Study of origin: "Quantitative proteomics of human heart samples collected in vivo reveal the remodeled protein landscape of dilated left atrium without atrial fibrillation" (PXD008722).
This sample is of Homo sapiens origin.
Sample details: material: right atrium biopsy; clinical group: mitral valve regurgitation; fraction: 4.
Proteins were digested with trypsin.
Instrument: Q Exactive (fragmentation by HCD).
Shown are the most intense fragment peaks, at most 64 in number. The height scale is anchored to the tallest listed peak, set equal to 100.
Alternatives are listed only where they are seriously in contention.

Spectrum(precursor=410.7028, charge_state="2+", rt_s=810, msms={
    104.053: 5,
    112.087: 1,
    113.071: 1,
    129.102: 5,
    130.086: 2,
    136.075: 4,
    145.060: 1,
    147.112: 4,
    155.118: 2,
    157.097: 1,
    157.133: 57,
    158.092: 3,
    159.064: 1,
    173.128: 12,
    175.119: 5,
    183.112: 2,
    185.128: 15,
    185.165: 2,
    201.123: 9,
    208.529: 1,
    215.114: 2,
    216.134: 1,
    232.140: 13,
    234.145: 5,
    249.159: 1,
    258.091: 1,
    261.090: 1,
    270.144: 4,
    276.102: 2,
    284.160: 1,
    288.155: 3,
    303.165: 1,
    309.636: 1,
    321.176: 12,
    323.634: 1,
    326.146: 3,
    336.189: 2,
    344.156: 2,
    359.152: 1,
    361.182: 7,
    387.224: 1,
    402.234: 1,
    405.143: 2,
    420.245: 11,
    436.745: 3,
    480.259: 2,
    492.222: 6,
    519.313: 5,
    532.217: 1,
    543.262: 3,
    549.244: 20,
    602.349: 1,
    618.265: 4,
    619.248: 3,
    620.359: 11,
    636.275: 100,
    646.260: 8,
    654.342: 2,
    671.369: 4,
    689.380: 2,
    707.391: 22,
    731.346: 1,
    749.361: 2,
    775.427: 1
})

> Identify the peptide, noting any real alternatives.
1. ALSGMEGR (very strong)

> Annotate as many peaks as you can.
104.053,imm M
112.087,imm R-NH3
145.060,internal-SG
157.133,a2
158.092,y1-NH3
173.128,internal-LS-CO
175.119,y1
183.112,internal-LS-H2O
185.128,b2
201.123,internal-LS
215.114,y2-NH3
232.140,y2
258.091,internal-SGM-H2O
261.090,internal-ME
276.102,internal-SGM
309.636,y6-H2O++
344.156,y3-NH3
361.182,y3
405.143,internal-SGME
492.222,y4
532.217,y5-NH3
549.244,y5
618.265,y6-H2O
619.248,y6-NH3
636.275,y6
731.346,y7-H2O
749.361,y7

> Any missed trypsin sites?
It has none.

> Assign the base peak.
The ion y6 accounts for m/z 636.275: the last 6 residues (SGMEGR), charge 1+.

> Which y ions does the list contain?
y1, y2, y3, y4, y5, y6 and y7.